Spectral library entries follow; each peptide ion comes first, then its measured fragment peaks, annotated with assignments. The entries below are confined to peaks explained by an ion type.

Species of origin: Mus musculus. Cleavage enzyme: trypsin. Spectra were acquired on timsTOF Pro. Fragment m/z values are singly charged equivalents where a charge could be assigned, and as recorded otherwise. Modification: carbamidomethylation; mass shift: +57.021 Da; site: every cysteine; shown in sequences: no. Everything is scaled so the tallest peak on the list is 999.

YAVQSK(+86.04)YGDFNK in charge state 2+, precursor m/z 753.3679
334.175; 19 [b3+] / 462.237; 25 [b4+] / 523.250; 15 [y4+] / 580.268; 22 [y5+] / 743.337; 48 [y6+] /
744.373; 22 [prec-H2O++] / 763.398; 14 [b6+] / 957.466; 15 [y7+] / 1044.500; 59 [y8+] / 1154.552; 16 [y9-H2O+] /
1172.559; 44 [y9+] / 1271.621; 79 [y10+] / 1342.642; 11 [y11+] / 1505.731; 999 [prec+]
Conf.: strong, 90%